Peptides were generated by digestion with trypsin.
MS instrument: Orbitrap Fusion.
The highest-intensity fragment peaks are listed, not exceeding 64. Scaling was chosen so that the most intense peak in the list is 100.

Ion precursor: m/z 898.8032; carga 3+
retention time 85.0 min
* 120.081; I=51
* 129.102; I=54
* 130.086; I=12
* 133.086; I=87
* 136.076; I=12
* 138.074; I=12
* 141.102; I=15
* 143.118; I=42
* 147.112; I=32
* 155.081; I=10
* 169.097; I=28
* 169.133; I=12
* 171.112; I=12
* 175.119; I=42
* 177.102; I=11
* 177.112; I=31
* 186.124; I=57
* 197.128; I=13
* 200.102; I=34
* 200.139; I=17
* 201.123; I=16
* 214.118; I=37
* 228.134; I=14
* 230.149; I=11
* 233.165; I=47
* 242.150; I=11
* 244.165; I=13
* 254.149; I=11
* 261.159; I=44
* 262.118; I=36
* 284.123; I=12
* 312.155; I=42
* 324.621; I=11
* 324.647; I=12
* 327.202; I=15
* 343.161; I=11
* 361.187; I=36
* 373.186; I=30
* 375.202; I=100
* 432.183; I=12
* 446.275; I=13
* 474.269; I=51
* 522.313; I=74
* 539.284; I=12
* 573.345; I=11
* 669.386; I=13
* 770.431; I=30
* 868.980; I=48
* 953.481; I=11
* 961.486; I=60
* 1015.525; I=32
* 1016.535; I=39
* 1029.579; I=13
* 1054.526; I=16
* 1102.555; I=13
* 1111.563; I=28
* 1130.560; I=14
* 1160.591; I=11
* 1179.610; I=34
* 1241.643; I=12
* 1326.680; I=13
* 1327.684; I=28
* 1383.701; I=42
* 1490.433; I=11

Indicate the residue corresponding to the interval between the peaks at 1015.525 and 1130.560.
The separation is 115.035, consistent with aspartate (D) at residue mass 115.027.

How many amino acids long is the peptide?
25 residues long.

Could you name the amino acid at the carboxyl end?
R, arginine.

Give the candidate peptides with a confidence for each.
IFNVLGEPVDNLGPVDSSATFPIHR (0.99)

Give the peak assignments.
- immonium F, 120.081
- y1, 175.119
- a2, 233.165
- GPV internal, 254.149
- b2, 261.159
- GEP internal, 284.123
- PVD internal, 312.155
- NVL internal, 327.202
- DNL internal, 343.161
- FNV internal, 361.187
- b3, 375.202
- a4, 446.275
- b4, 474.269
- y4, 522.313
- PVDNL internal, 539.284
- y5, 669.386
- y6, 770.431
- y18^2, 961.486
- y9, 1015.525
- y9+i, 1016.535
- y20^2, 1054.526
- y21-17^2, 1102.555
- y10, 1130.560
- y22^2, 1160.591
- y12, 1326.680
- y13, 1383.701

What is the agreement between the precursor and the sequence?
Compared with the calculated m/z (898.8010), the error amounts to +2.4 ppm.

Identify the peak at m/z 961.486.
The ion observed at m/z 961.486 is y18^2. It represents the last 18 residues (PVDNLGPVDSSATFPIHR), charge 2+.

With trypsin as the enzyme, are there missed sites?
None.